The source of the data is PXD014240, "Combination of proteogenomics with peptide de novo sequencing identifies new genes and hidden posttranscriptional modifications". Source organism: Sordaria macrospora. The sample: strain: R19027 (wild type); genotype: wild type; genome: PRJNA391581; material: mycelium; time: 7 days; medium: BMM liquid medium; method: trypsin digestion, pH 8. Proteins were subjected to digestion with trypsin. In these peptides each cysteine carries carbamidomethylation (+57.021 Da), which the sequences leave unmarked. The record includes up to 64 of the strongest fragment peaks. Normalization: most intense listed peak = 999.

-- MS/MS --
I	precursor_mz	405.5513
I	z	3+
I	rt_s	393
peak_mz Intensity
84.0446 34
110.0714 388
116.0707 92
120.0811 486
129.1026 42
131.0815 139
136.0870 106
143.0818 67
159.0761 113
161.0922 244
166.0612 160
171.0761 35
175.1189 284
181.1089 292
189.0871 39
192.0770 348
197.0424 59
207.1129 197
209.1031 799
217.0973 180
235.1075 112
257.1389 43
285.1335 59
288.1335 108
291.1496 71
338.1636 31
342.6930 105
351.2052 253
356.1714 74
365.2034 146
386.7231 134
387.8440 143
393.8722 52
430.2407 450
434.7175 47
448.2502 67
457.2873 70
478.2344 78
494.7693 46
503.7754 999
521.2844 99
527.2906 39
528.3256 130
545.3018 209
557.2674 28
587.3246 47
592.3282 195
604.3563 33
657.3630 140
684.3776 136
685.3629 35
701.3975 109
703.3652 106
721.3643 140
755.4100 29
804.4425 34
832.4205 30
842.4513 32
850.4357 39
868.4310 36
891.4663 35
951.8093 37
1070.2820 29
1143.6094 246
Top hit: AHFSAPSSVRR
Match confidence: 0.99
Chemical formula: C52H83N19O15
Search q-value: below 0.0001
From protein: KOW domain-containing protein (SMACR_07803, A0A8S8ZH19)
Position in protein: 114-124
Precursor neutral mass: 1213.632 Da
Stretches of unproven order: S7-R10
Ion assignments: 110.0714 = H immonium; 120.0811 = F immonium; 131.0815 = internal-SA-28; 159.0761 = internal-SA; 175.1189 = y1; 181.1089 = a2; 207.1129 = internal-FS-28; 209.1031 = b2; 217.0973 = internal-FS-18; 235.1075 = internal-FS; 257.1389 = internal-HF-28; 285.1335 = internal-HF; 338.1636 = b3-18; 342.6930 = y6-17(2+); 351.2052 = y6(2+); 356.1714 = b3; 386.7231 = y7(2+); 430.2407 = y8(2+); 494.7693 = y9-18(2+); 503.7754 = y9(2+); 527.2906 = internal-PSSVR; 587.3246 = y5-17; 604.3563 = y5; 684.3776 = y6-17; 701.3975 = y6; 755.4100 = y7-17; 842.4513 = y8-17; 1143.6094 = y10